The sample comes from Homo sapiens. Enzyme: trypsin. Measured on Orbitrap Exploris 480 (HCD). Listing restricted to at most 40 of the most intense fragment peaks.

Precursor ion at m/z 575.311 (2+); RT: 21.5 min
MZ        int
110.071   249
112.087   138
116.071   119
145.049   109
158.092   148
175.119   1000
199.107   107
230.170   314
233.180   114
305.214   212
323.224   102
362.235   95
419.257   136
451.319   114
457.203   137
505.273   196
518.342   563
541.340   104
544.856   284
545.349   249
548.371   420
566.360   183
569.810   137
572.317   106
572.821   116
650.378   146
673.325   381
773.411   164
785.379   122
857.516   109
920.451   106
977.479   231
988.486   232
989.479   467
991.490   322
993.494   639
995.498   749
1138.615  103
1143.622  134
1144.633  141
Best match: (+304.21)-GGPEGATTR
Chance of being right: 0.99
Other candidates: none
Chemical formula: C41[13C]7H81N13[15N]2O17
Protein: Bifunctional epoxide hydrolase 2 (EPHX2, P34913)
Organism: Homo sapiens
Precursor neutral mass: 1148.607 Da
Residues whose order the peaks leave open: P3-E4, G5-A6
Ions assigned: 112.087 -> R-NH3 immonium, 158.092 -> y_1-NH3+, 175.119 -> y_1+, 305.214 -> cleaved tag, 362.235 -> b_1+, 419.257 -> b_2+, 505.273 -> y_5+, 773.411 -> b_6+